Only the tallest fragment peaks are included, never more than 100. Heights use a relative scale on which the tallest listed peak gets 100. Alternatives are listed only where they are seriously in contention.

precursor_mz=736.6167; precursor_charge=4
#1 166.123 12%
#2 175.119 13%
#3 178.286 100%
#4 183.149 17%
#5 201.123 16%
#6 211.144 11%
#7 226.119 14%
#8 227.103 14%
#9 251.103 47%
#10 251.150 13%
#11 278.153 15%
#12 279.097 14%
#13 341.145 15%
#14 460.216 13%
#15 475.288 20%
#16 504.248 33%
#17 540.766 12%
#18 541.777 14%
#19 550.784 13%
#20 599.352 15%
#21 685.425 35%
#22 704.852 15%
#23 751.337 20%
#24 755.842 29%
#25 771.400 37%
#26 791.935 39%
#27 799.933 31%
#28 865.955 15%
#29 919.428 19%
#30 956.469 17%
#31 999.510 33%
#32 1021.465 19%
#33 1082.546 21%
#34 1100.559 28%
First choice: HLSPDGSGPALFSLANMVKPGTFDPEMK (0.90)
Elemental formula: C131H203N33O40S2 | Theoretical neutral mass: 2942.4307 Da | Mass error: +2.4 ppm | Matched intensity: 19% | Bond coverage: 7 of 27 | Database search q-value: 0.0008 | Observed mass: 2942.438 Da
Peak annotations: 251.150 b_2, 278.153 y_2, 460.216 b_10^2, 504.248 y_4, 751.337 b_8, 919.428 b_10, 956.469 y_17^2, 1021.465 y_9

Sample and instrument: Species of origin: Escherichia coli. The sample: run type: fraction series; strain: K12; material: affinity pull-down eluate from cell lysate; genotype: SPA-tagged nusG; treatment: anti-FLAG pull-down, bait NusG; extract: sulfo-SDA crosslinked tryptic peptides, peptide size exclusion fraction; fraction: SEC fraction 06. The digest was prepared with trypsin. Measurements were performed with Orbitrap Fusion Lumos as the instrument.